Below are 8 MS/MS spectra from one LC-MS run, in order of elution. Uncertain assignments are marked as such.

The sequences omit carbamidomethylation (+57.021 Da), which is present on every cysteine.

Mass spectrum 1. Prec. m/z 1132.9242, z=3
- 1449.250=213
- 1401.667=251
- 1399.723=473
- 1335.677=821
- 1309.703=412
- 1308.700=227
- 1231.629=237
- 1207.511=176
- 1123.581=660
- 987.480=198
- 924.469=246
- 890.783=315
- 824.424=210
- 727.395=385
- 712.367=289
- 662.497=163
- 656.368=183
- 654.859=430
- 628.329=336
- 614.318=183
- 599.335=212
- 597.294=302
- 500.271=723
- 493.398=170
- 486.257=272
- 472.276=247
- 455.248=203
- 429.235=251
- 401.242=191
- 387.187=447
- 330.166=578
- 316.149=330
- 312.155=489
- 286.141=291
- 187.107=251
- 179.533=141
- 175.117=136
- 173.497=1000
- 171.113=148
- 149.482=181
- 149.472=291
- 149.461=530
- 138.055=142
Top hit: LTDVAVGAPLEEQGAVYIFN(deam)GKPGGLSPQPSQR
How sure: 80%
Fragment assignments: int(VA) (171.113); y1 (175.117); int(DVA) (286.141); b3-H2O (312.155); int(TDV) (316.149); b3 (330.166); int(TDVA) (387.187); a4 (401.242); b4 (429.235); a5 (472.276); b5 (500.271); b6 (599.335); y13++ (654.859); b7 (656.368); y6 (712.367); b8 (727.395); y11 (1123.581); y13 (1308.700); y25++ (1335.677); y27++ (1399.723); y28++ (1449.250)

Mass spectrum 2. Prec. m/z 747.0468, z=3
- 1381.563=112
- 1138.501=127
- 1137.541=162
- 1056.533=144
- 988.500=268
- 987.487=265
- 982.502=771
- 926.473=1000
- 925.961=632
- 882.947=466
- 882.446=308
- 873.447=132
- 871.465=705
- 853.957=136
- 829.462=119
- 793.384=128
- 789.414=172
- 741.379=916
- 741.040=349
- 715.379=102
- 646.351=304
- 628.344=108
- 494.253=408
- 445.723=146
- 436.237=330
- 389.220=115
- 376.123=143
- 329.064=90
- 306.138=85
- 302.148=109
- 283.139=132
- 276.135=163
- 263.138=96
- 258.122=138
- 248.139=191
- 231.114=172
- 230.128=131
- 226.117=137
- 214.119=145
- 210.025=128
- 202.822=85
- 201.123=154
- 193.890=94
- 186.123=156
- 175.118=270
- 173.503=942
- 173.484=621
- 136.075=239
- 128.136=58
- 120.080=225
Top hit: QFLSGELEVELTPQGTLAER with a sodium ion in place of a proton (+21.982 Da); the site is not settled
How sure: 40%
Fragment assignments: imm(F) (120.080); y1 (175.118); int(LS) (201.123); int(PQ) (226.117); a2 (248.139); b2-H2O (258.122); b2 (276.135); int(PQG) (283.139); b3 (389.220); y8++ (436.237); y6-H2O (628.344); y6 (646.351); parent-H2O+++ (741.040); parent-NH3+++ (741.379); y14++ (789.414); y8 (871.465); y16-H2O++ (873.447); y16++ (882.446); y16++ isotope (882.947); y17++ (925.961); y18++ (982.502)

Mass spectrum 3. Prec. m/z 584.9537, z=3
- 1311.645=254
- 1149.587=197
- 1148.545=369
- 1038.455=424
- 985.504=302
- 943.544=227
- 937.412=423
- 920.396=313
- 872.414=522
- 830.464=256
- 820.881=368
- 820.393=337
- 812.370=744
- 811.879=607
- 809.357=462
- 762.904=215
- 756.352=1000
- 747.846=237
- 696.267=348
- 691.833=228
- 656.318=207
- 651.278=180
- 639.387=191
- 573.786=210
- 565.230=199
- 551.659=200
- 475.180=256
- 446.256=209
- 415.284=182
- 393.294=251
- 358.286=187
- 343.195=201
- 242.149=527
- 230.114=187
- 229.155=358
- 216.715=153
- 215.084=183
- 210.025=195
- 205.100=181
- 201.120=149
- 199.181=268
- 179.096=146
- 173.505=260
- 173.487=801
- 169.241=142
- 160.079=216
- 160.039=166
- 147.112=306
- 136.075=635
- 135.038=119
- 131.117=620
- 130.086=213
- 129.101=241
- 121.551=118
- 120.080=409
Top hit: LQEAYYIFQELADK with a sodium ion in place of a proton (+21.982 Da) (unlocalised)
How sure: 90%
Fragment assignments: imm(F) (120.080); y1-H2O (129.101); y1-NH3 (130.086); imm(Y) (136.075); y1 (147.112); b2 (242.149); a3 (343.195); y4 (446.256); y10++ (656.318); y11++ (691.833); y12-NH3++ (747.846); y12++ (756.352); y13-NH3++ (811.879); y13++ (820.393); y7 (872.414); y8 (985.504); y9 (1148.545); y10 (1311.645)

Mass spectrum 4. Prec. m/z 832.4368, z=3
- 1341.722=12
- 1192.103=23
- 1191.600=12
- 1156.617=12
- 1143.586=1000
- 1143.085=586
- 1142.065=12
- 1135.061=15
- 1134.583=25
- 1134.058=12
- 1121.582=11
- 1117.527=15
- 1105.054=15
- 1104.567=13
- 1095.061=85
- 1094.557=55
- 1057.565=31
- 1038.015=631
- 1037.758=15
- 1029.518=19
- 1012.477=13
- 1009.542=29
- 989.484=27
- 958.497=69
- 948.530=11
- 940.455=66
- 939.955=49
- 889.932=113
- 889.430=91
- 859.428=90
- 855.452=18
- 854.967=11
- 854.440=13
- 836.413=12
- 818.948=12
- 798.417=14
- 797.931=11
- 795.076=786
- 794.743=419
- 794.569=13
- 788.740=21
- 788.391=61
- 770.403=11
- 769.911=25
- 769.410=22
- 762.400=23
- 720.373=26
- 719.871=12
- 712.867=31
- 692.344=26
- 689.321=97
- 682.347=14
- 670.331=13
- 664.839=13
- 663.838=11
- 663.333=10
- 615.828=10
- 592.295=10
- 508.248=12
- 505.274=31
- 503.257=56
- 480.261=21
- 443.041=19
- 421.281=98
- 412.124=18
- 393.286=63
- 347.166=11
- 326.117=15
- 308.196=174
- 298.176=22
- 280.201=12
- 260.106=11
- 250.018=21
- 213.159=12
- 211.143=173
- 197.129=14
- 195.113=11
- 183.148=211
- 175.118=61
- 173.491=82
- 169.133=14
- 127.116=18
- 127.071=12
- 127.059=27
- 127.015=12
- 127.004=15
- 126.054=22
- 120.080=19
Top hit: LPPLPVTPGMEGAGVVVAVGEGVGDR and a sodium ion in place of a proton (+21.982 Da), position not fixed by the fragments
How sure: 90%
Fragment assignments: int(PV-CO) (169.133); y1 (175.118); a2 (183.148); int(PP) (195.113); int(PV) (197.129); b2 (211.143); a3 (280.201); int(PVT) (298.176); b3 (308.196); y3 (347.166); a4 (393.286); b4 (421.281); y5 (503.257); y7 (689.321); y8 (788.391); y25+++ (794.743); y25+++ isotope (795.076); y9 (859.428); y19++ (889.430); y19++ isotope (889.932); y20++ (939.955); y20++ isotope (940.455); y10 (958.497); y21++ (989.484); y22++ (1038.015); y11 (1057.565); y23++ (1094.557); y23++ isotope (1095.061); y24++ (1143.085); y24++ isotope (1143.586); y25++ (1191.600); y25++ isotope (1192.103); y15 (1341.722)

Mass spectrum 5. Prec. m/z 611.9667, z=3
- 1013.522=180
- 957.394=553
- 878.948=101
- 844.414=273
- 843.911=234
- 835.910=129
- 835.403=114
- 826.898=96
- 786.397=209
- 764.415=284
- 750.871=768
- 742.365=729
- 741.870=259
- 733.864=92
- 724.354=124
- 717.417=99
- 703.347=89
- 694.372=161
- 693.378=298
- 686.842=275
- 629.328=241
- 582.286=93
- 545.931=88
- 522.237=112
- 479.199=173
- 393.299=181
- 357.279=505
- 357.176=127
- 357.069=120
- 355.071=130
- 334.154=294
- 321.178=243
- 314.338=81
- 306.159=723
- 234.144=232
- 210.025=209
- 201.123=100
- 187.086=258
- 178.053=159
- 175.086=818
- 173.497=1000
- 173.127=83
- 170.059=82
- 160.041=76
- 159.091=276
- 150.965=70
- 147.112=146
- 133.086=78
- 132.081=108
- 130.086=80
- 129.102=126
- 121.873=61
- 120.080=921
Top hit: unknown

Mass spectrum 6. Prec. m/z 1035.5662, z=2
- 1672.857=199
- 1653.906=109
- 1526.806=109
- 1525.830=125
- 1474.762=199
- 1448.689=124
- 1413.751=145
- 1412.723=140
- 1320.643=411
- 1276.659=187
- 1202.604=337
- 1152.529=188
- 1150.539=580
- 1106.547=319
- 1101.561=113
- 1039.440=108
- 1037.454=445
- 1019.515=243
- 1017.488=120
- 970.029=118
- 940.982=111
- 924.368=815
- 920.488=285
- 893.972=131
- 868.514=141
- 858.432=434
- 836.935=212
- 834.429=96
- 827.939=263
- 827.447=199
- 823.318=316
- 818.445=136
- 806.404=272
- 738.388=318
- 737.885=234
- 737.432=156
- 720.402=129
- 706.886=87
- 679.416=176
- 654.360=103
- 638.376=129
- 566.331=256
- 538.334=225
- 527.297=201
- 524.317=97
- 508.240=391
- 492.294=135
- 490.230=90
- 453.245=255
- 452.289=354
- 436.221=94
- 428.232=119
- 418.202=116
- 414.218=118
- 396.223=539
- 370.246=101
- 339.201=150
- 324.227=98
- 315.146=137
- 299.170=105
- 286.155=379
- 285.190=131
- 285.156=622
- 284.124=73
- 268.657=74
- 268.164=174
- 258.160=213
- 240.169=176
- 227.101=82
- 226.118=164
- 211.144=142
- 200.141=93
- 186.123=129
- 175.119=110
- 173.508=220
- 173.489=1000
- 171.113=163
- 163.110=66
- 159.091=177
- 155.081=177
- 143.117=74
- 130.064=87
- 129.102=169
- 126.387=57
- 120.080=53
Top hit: GKPQISTSSSQTPLLQWVL
How sure: 80%
Fragment assignments: imm(W) (159.091); b2 (186.123); b5 (524.317); y4-H2O (527.297); b14++ (706.886); b16-H2O++ (818.445); b16++ (827.447); y7 (868.514); b17++ (920.488); b18++ (970.029); b11 (1101.561); b12 (1202.604); b14 (1412.723); b15 (1525.830); b16 (1653.906)

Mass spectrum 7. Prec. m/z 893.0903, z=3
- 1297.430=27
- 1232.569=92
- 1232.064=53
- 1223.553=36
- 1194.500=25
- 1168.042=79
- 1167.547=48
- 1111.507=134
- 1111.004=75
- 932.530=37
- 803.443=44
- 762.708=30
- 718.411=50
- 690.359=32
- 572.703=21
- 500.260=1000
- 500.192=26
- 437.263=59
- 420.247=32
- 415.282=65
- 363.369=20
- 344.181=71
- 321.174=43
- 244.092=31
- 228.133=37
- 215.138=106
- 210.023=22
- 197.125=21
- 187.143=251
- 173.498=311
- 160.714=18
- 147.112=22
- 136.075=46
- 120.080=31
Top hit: TIELSDDDFLGECEVTLGQIVSSK and a sodium ion in place of a proton (+21.982 Da), position not fixed by the fragments
How sure: 40%
Fragment assignments: imm(F) (120.080); y1 (147.112); a2 (187.143); b2-H2O (197.125); b2 (215.138); y3 (321.174); b3 (344.181); y4 (420.247); y7 (718.411); y9 (932.530); y20++ (1111.004); y20++ isotope (1111.507); y21++ (1167.547); y21++ isotope (1168.042); y22-NH3++ (1223.553); y22++ (1232.064); y22++ isotope (1232.569)

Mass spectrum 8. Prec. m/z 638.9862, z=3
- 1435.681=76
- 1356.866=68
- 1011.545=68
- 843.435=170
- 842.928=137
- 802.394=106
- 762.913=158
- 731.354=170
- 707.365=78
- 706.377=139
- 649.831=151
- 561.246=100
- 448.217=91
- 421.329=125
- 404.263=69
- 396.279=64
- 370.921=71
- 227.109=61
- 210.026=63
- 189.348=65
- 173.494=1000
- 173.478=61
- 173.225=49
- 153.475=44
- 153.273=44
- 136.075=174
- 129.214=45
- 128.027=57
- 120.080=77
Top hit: no peptide assigned

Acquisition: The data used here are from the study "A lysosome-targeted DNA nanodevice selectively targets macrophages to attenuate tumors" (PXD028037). Organism of origin: Mus musculus. The study asks why tumor-associated macrophages cross-present antigens poorly, linking this to hyperactive lysosomal cysteine protease activity, and tests a lysosome-targeted DNA nanodevice (E64-DNA) that inhibits these proteases in mouse tumor models. Proteomics compared whole-cell lysates of M1 and M2 bone marrow-derived macrophages and sorted M1-like and M2-like tumor-associated macrophages. Cells lysed in 4% sodium deoxycholate, reduced with DTT, alkylated with iodoacetamide, trypsin digested overnight, SDC removed by TFA precipitation, desalted on Oasis HLB µElution plate; LC-MS/MS on Orbitrap Fusion Lumos. Digestion enzyme: trypsin. These are HCD spectra acquired on Orbitrap Fusion Lumos.